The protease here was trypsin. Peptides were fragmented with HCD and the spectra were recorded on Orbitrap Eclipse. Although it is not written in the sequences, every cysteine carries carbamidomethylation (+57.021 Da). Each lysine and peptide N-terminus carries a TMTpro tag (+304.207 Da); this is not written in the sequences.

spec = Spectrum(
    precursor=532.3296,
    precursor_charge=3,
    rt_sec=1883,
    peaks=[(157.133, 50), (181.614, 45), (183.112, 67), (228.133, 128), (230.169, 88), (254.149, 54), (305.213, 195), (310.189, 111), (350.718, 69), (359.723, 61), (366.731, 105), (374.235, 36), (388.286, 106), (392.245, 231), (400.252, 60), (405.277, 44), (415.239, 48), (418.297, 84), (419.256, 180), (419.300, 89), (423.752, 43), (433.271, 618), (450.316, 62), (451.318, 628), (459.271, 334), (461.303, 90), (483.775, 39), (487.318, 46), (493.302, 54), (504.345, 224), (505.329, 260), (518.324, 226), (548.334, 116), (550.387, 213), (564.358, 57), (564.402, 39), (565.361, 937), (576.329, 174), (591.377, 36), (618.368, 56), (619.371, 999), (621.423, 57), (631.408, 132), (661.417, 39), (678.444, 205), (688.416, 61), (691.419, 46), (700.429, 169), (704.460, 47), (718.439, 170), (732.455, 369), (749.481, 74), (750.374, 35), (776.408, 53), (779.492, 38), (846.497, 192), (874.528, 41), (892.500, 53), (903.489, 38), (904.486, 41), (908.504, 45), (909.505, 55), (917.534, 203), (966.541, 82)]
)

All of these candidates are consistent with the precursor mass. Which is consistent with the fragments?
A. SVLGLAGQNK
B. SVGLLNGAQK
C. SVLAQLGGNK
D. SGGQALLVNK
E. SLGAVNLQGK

E; SLGAVNLQGK. Ion types: b and y; matched: 4 for A, 4 for B, 3 for C, 3 for D and 6 for E.

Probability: 98%
Ion assignments: GAV internal 228.13, intact tag 305.21, y3-NH3++ 310.19, y4-NH3++ 366.73, b1 392.25, y5-NH3++ 423.75, y1 451.32, b2-H2O 487.32, b2 505.33, y3-NH3 619.37, a5 704.46, b5 732.46, y4 749.48, b6 846.50